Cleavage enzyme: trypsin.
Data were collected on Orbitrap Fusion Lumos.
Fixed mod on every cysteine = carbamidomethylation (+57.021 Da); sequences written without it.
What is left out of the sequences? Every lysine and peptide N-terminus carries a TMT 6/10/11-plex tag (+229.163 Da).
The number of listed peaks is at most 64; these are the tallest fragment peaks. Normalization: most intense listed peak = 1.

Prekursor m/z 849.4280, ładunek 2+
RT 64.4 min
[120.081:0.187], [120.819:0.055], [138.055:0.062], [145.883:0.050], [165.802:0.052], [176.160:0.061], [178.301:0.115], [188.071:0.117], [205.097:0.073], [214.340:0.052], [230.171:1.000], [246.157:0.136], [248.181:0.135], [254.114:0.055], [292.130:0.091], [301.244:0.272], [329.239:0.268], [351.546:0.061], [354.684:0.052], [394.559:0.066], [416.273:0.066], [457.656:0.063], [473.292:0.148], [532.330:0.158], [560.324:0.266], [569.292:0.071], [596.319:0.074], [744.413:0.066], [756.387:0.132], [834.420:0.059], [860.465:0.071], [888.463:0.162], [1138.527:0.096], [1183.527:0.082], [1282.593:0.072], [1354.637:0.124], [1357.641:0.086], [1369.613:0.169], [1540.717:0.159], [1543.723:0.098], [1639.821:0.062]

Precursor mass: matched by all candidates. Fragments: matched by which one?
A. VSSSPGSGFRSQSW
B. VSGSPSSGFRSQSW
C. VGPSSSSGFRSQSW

The answer is B. Matched b and y ions per candidate: 9 for A, 12 for B and 7 for C.

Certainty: 0.99
Marked peaks: cleaved tag = 230.171, a_1 = 301.244, b_1 = 329.239, b_4 = 560.324, immonium F = 120.081, y_13 = 1369.613, b_8 = 888.463, a_4 = 532.330, b_3 = 473.292, y_10 = 1138.527, y_2 = 292.130, b_10^2 = 596.319, y_1 = 205.097, y_12 = 1282.593, a_8 = 860.465, b_2 = 416.273, b_6 = 744.413